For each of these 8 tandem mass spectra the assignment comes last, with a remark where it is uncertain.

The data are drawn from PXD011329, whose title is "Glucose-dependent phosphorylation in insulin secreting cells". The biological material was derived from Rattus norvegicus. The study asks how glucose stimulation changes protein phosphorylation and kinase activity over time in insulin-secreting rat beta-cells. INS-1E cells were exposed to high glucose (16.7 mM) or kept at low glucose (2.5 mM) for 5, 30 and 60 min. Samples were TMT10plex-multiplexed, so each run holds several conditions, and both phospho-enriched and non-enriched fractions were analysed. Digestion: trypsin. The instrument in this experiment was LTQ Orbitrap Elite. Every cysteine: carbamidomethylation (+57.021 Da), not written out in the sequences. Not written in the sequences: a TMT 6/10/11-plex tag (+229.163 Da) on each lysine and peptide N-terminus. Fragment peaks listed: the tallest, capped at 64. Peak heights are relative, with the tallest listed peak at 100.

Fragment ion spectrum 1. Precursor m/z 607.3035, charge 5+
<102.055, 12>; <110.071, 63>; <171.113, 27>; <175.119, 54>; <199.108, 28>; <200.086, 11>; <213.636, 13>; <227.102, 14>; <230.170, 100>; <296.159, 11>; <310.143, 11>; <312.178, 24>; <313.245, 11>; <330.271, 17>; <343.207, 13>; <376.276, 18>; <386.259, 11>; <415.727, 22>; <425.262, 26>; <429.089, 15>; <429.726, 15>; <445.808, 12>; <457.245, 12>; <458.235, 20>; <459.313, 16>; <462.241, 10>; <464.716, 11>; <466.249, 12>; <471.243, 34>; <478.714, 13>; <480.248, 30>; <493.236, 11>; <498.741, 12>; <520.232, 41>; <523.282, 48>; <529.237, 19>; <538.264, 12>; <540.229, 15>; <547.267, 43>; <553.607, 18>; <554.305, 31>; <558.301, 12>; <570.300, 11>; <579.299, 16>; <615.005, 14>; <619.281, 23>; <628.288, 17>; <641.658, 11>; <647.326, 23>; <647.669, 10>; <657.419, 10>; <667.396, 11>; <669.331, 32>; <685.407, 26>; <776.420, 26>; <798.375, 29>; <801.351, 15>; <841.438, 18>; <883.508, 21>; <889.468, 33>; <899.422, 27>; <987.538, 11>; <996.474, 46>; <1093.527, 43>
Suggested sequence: SHS[Phospho]PTHTPTPETKPPTEDELHR (prob. 0.55) or S[Phospho]HSPTHTPTPETKPPTEDELHR (prob. 0.40)
Taxon: Rattus norvegicus
Explained peaks, assuming the first:
102.055: imm. E
110.071: imm. H
171.113: PT-CO internal
175.119: y(1)+
199.108: PT internal
227.102: PE internal
230.170: whole tag
296.159: PTP internal
312.178: y(2)+
425.262: y(3)+
429.726: b(6)-H3PO4++
459.313: TK internal
478.714: b(6)++
480.248: b(7)-H3PO4++
498.741: y(8)++
520.232: b(7)-H2O++
523.282: b(3)-H3PO4+
529.237: b(7)++
538.264: y(9)-H2O++
540.229: PPTED internal
547.267: y(9)++
554.305: y(4)+
579.299: b(9)-H3PO4++
619.281: b(9)-H2O++
628.288: b(9)++
647.326: b(13)+++
669.331: y(5)+
685.407: PETK internal
776.420: y(11)++
798.375: y(6)+
801.351: b(5)-H2O+
883.508: PTPETK internal
889.468: y(13)++
899.422: y(7)+
996.474: y(8)+
1093.527: y(9)+

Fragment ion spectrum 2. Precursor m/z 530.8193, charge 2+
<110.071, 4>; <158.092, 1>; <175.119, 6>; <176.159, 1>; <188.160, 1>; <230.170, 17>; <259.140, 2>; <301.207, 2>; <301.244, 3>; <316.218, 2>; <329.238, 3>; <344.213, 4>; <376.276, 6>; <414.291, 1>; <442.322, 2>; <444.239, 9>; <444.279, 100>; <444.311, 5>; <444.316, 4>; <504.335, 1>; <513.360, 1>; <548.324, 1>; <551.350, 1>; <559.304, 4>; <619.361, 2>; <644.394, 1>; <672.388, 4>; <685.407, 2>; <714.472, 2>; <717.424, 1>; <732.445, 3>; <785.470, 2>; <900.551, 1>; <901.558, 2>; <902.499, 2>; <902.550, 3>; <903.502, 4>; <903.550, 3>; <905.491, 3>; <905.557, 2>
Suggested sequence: NAGSLLTR (prob. 0.98)
Mods: only the fixed ones
Explained peaks:
158.092: y(1)-NH3+
175.119: y(1)+
230.170: whole tag
259.140: y(2)-NH3+
316.218: a(1)+
344.213: b(1)+
444.279: a(3)+
559.304: b(4)+
644.394: a(5)+
672.388: b(5)+
717.424: y(7)+
785.470: b(6)+

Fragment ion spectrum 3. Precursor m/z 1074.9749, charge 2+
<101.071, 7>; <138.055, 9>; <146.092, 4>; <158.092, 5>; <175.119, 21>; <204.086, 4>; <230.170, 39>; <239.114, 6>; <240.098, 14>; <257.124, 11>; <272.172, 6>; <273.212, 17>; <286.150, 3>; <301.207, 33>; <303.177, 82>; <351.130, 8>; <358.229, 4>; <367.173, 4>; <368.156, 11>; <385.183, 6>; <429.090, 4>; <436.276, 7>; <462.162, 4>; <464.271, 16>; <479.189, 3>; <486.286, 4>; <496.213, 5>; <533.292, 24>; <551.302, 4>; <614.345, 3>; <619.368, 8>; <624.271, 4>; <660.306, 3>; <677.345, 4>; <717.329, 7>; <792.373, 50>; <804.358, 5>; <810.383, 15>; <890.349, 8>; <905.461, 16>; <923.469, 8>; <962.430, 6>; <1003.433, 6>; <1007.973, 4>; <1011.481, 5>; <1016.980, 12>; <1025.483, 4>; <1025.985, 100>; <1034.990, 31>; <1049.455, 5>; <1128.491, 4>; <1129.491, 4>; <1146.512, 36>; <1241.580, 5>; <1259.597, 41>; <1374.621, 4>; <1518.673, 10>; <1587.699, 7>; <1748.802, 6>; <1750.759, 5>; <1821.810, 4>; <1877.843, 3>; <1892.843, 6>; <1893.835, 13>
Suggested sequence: AYS[Phospho]GSDLPSGTSGGGGADGAR (prob. 0.75) or AYSGS[Phospho]DLPSGTSGGGGADGAR (prob. 0.20)
Explained peaks, assuming the first:
158.092: y(1)-NH3+
175.119: y(1)+
230.170: whole tag
273.212: a(1)+
286.150: y(3)-NH3+
301.207: b(1)+
303.177: y(3)+
436.276: a(2)+
464.271: b(2)+
533.292: b(3)-H3PO4+
660.306: y(8)+
677.345: b(5)-H3PO4+
717.329: y(9)+
792.373: b(6)-H3PO4+
804.358: y(10)+
890.349: b(6)+
905.461: b(7)-H3PO4+
962.430: y(12)+
1003.433: b(7)+
1025.985: precursor-H3PO4++
1049.455: y(13)+
1129.491: y(14)-NH3+
1146.512: y(14)+
1241.580: y(15)-H2O+
1259.597: y(15)+
1374.621: y(16)+
1518.673: y(18)+
1587.699: y(19)-H3PO4+
1748.802: b(18)-H3PO4+
1750.759: y(20)-H3PO4+

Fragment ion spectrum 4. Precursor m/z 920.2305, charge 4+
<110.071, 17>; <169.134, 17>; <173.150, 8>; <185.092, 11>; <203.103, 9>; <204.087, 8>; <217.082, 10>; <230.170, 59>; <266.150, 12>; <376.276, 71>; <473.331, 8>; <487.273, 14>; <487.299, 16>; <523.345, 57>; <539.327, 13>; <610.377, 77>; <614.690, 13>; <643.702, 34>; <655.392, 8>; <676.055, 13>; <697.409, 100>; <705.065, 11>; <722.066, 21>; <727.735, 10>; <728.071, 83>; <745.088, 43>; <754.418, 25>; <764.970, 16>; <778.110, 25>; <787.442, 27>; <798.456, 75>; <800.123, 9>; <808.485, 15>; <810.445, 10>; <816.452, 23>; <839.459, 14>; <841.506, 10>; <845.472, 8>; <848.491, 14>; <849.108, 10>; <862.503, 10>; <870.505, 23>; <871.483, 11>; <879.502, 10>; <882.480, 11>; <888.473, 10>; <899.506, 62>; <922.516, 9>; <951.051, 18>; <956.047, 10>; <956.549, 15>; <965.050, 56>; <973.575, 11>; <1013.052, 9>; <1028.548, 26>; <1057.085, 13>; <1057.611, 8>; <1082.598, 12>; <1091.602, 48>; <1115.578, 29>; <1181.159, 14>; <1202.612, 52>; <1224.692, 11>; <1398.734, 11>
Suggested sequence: QEKEPTKSPESPSS[Phospho]PVSSETTSSFK (prob. 0.70) or QEKEPTKSPES[Phospho]PSSPVSSETTSSFK (prob. 0.20) or QEKEPTKSPESPS[Phospho]SPVSSETTSSFK (prob. 0.10)
Taxon: Rattus norvegicus
Explained peaks, assuming the first:
185.092: SP internal
203.103: TT internal
217.082: ES internal
230.170: whole tag
376.276: y(1)+
487.273: b(2)+
523.345: y(2)+
539.327: b(8)+++
610.377: y(3)+
614.690: b(10)+++
643.702: b(11)+++
676.055: b(12)+++
697.409: y(4)+
705.065: b(13)+++
764.970: b(7)++
798.456: y(5)+
808.485: b(8)++
882.480: y(6)-NH3+
899.506: y(6)+
956.047: b(11)-H2O++
956.549: b(4)-NH3+
965.050: b(11)++
973.575: b(4)+
1028.548: y(7)+
1057.085: b(13)++
1091.602: b(14)-H3PO4++
1115.578: y(8)+
1202.612: y(9)+
1398.734: y(11)+

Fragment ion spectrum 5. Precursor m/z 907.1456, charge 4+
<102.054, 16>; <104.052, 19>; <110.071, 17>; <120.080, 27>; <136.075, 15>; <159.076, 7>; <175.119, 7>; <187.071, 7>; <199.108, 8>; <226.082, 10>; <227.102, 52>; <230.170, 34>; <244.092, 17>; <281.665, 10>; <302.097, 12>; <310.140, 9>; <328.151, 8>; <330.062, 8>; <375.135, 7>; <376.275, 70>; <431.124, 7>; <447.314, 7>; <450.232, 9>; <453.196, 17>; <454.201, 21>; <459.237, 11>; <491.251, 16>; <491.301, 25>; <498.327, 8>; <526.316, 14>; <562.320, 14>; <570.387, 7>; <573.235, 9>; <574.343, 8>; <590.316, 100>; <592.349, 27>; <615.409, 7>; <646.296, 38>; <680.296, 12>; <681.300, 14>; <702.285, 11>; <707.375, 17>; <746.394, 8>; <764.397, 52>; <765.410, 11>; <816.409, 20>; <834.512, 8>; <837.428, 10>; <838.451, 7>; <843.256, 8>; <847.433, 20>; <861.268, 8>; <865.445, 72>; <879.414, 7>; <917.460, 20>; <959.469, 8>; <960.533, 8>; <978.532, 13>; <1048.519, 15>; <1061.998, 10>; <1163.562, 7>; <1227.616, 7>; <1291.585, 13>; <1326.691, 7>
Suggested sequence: M[Oxidation]NVPETMNEVLDMS[Phospho]DDEGEDAITGDTDK (prob. 0.90)
Mods: oxidation on M1 and phosphorylation on S14
Explained peaks:
102.054: imm. E
104.052: imm. M
159.076: TG internal
187.071: EG internal
199.108: PE-CO internal
226.082: NE-H2O internal
227.102: PE internal
230.170: whole tag
244.092: NE internal
302.097: DEG internal
310.140: PET-H2O internal
328.151: PET internal
375.135: MNE internal
376.275: y(1)+
491.251: b(2)+
491.301: y(2)+
526.316: b(3)-CH4SO+
562.320: a(3)+
573.235: PETMN internal
574.343: y(3)-H2O+
590.316: b(3)+
592.349: y(3)+
707.375: y(4)+
746.394: y(5)-H2O+
764.397: y(5)+
816.409: b(5)+
847.433: y(6)-H2O+
865.445: y(6)+
917.460: b(6)+
978.532: y(7)+
1291.585: b(9)+

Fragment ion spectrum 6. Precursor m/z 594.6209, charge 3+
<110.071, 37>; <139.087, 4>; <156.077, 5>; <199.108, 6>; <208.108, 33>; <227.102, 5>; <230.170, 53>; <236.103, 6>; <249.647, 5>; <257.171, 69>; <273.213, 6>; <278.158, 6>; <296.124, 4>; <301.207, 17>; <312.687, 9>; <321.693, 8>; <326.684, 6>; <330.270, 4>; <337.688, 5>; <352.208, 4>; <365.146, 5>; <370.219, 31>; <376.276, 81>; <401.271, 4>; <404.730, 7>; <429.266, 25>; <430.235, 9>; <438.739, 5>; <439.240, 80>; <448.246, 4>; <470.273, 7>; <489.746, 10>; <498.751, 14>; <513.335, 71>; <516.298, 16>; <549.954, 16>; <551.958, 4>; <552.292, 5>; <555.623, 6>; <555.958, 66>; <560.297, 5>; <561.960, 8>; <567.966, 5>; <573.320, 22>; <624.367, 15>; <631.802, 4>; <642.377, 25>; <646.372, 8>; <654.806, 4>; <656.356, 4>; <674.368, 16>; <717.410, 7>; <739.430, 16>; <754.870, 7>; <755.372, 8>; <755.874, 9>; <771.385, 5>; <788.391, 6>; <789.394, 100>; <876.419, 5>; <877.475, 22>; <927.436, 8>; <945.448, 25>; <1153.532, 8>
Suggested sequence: AQSGTDSS[Phospho]PEHK (prob. 0.98)
Mods: phosphorylation on S8; Taxon: Rattus norvegicus
Explained peaks:
110.071: imm. H
199.108: PE-CO internal
227.102: PE internal
230.170: whole tag
257.171: y(2)++
273.213: a(1)+
301.207: b(1)+
312.687: y(3)-H2O++
321.693: y(3)++
370.219: y(4)++
376.276: y(1)+
401.271: a(2)+
404.730: y(5)-H3PO4++
429.266: b(2)+
448.246: y(6)-H3PO4++
513.335: y(2)+
516.298: b(3)+
561.960: precursor-H3PO4+++
573.320: b(4)+
624.367: y(3)-H2O+
642.377: y(3)+
646.372: a(5)+
654.806: b(11)-H3PO4++
656.356: b(5)-H2O+
674.368: b(5)+
739.430: y(4)+
771.385: b(6)-H2O+
789.394: b(6)+
876.419: b(7)+
945.448: b(8)-H3PO4+

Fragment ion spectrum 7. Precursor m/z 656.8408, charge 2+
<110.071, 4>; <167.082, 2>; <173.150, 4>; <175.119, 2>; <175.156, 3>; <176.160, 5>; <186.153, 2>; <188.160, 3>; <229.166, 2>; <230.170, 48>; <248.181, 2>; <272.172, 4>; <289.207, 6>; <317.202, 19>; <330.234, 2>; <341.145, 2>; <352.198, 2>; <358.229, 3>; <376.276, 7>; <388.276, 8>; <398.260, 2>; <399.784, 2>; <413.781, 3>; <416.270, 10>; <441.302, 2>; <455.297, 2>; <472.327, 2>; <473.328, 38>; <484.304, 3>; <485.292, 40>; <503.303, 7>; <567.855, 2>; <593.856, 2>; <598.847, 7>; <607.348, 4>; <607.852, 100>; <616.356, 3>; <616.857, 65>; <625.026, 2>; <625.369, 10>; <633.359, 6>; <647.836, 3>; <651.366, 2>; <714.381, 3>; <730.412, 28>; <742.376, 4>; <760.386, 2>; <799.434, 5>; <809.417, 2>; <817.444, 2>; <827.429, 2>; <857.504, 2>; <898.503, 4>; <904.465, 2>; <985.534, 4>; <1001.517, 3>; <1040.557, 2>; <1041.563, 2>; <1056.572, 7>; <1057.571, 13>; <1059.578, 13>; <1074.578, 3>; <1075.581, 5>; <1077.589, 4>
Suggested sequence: SVS[Phospho]PCPK (prob. 0.99)
Mods: phosphorylation on S3; Taxon: Rattus norvegicus
Explained peaks:
230.170: whole tag
289.207: a(1)+
317.202: b(1)+
376.276: y(1)+
388.276: a(2)+
398.260: b(2)-H2O+
416.270: b(2)+
473.328: y(2)+
485.292: b(3)-H3PO4+
607.852: precursor-H3PO4++
633.359: y(3)+
647.836: precursor-H2O++
730.412: y(4)+
742.376: b(5)-H3PO4+
799.434: y(5)-H3PO4+
898.503: y(6)-H3PO4+

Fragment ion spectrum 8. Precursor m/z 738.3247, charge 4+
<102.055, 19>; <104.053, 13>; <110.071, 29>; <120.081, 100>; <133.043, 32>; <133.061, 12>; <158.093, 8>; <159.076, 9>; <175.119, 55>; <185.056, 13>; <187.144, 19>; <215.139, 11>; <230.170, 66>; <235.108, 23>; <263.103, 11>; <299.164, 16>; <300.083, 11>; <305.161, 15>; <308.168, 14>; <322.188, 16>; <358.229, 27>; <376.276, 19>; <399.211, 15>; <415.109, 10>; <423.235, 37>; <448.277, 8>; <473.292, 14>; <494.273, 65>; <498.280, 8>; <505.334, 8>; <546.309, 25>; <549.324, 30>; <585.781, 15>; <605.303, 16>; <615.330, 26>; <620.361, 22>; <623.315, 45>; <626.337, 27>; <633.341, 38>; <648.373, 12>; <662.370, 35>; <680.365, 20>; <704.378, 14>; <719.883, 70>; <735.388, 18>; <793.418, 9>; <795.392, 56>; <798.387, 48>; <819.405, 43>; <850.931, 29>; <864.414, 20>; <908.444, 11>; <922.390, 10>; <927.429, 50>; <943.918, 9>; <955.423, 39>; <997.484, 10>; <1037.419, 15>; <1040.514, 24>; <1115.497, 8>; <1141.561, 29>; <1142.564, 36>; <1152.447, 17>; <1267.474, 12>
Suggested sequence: QSTSADFKDFDDDS[Phospho]DDEATFR (prob. 0.99)
Mods: phosphorylation on S14; Taxon: Rattus norvegicus
Explained peaks:
102.055: imm. E
120.081: imm. F
158.093: y(1)-NH3+
159.076: SA internal
175.119: y(1)+
230.170: whole tag
235.108: DF-CO internal
263.103: DF internal
305.161: y(2)-NH3+
322.188: y(2)+
358.229: b(1)+
423.235: y(3)+
473.292: KD internal
494.273: y(4)+
505.334: FK internal
546.309: b(3)+
605.303: y(5)-H2O+
615.330: b(4)-H2O+
620.361: DFK internal
623.315: y(5)+
633.341: b(4)+
662.370: b(8)++
704.378: b(5)+
719.883: b(9)++
735.388: DFKD internal
793.418: b(10)++
819.405: b(6)+
850.931: b(11)++
908.444: b(12)++
922.390: y(8)-H3PO4+
943.918: y(14)-H3PO4++
1037.419: y(9)-H3PO4+
1115.497: b(16)-H3PO4++
1152.447: y(10)-H3PO4+
1267.474: y(11)-H3PO4+